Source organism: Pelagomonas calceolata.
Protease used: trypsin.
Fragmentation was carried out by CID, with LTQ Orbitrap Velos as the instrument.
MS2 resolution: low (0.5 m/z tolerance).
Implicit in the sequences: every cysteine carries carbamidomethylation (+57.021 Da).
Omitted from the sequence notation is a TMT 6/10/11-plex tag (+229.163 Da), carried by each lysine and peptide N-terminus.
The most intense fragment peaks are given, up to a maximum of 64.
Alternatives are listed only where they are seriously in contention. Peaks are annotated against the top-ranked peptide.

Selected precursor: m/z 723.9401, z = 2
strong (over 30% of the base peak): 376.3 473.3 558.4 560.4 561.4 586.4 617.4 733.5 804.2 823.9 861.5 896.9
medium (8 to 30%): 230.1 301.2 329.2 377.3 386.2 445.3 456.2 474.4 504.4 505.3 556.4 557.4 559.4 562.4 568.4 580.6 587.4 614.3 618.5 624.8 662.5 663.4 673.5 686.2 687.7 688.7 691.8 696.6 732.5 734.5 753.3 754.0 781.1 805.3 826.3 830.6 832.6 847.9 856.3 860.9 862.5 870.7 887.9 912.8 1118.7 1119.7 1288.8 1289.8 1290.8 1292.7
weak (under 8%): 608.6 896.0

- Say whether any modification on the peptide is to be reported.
  None.

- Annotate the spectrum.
  586.4 [b4]; 560.4 [y3]; 473.3 [b3]; 861.5 [y6]; 733.5 [b5]; 376.3 [y1]; 558.4 [a4]; 617.4 [y4]; 587.4 [b4 M+1]; 1118.7 [y9]; 568.4 [b4-18]; 734.5 [b5 M+1]; 862.5 [y6 M+1]; 618.5 [y4 M+1]; 329.2 [b1]; 474.4 [b3 M+1]; 1119.7 [y9 M+1]; 377.3 [y1 M+1]; 386.2 [b2]; 445.3 [a3 or y2-18]; 830.6 [b6]

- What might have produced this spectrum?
  #1 VGSLFPGPSK - secure